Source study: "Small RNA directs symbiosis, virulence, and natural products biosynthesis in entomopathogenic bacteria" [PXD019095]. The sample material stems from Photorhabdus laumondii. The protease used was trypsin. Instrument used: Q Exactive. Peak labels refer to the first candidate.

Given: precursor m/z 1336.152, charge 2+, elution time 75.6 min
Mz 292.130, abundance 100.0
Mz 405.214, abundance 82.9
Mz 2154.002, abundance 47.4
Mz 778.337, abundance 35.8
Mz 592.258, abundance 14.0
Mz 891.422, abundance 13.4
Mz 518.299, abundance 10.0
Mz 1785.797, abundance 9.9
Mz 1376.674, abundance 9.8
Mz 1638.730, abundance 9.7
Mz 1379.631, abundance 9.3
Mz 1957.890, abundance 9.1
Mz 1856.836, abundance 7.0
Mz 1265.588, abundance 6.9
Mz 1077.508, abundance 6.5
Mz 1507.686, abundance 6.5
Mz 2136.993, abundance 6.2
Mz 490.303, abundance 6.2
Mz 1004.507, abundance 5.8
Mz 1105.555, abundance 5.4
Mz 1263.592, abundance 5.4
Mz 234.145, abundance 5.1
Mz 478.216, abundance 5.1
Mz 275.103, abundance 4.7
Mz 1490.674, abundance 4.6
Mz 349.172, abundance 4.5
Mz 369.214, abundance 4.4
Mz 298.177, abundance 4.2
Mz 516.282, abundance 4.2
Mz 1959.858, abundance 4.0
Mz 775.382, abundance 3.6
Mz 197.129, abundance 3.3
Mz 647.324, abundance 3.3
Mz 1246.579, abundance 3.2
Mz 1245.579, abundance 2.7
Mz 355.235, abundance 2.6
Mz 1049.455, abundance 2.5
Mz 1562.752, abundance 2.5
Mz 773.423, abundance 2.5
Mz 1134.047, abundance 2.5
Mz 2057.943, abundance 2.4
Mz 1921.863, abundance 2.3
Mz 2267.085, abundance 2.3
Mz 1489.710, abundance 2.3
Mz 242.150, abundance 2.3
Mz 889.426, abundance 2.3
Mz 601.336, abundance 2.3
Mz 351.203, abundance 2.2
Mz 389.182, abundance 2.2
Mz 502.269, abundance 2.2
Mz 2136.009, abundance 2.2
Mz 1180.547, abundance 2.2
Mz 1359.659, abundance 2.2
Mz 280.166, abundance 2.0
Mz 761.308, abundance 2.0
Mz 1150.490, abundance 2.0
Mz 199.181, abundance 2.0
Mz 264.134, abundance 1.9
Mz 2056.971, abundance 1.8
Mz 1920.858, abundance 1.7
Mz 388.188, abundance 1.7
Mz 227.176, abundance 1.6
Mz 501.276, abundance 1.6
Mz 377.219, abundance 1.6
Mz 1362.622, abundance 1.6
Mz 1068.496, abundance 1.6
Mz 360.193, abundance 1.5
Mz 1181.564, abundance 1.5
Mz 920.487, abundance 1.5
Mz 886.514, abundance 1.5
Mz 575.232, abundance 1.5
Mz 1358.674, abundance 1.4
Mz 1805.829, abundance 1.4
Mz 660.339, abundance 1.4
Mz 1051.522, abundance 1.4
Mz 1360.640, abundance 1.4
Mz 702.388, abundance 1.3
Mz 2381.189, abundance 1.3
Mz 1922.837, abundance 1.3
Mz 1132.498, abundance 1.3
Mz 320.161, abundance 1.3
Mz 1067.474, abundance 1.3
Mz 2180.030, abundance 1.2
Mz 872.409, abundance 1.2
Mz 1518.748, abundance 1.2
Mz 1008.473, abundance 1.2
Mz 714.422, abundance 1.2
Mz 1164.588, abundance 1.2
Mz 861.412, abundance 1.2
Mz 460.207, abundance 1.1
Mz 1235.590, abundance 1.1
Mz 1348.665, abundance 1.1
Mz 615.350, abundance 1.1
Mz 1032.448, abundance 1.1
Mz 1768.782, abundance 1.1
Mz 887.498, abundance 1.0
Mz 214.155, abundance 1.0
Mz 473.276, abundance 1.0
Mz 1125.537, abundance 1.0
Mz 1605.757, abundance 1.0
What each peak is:
234.145  y2 +SK
349.172  y3 +D
478.216  y4 +E
592.258  y5 +N
778.337  y6 +W
891.422  y7 +I
1004.507  y8 +L
1105.555  y9 +T
1265.588  y10 +C[+57.0215]
1379.631  y11 +N
1507.686  y12 +Q
1638.730  y13 +M
1785.797  y14 +F
1856.836  y15 +A
1957.890  y16 +T
2154.002  y18 +PV
1077.508  y18^2
2267.085  y19 +I
1134.047  y19^2
292.130  b2 +YQ
405.214  b3 +I
518.299  b4 +I
615.350  b5 +P
714.422  b6 +V
460.207  y4-H2O
575.232  y5-NH3
761.308  y6-NH3
1490.674  y12-NH3
1768.782  y14-NH3
2136.009  y18-H2O
2136.993  y18-NH3
1068.496  y18-H2O^2
1125.537  y19-NH3^2
275.103  b2-NH3
388.188  b3-NH3
501.276  b4-NH3
264.134  a2
377.219  a3
490.303  a4
197.129  int. PV
199.181  int. II-CO
214.155  int. QI-CO
227.176  int. II
242.150  int. QI
280.166  int. PVT-H2O
298.177  int. PVT
320.161  int. TAF
355.235  int. QII
369.214  int. PVTA
516.282  int. PVTAF
647.324  int. PVTAFM
Matches:
  YQIIPVTAFMQNC[+57.0215]TLIWNEDSK - very strong
Chemical formula: C120H183N29O36S2
Calculated monoisotopic mass: 2670.2822 Da
Source protein: MBL fold metallo-hydrolase (GPY51_00355, A0A6L9JKT5)
Position in protein: 3-24
Organism: Photorhabdus laumondii
Measured neutral mass: 2670.289 Da
Order taken from the database: Y1-Q2, S21-K22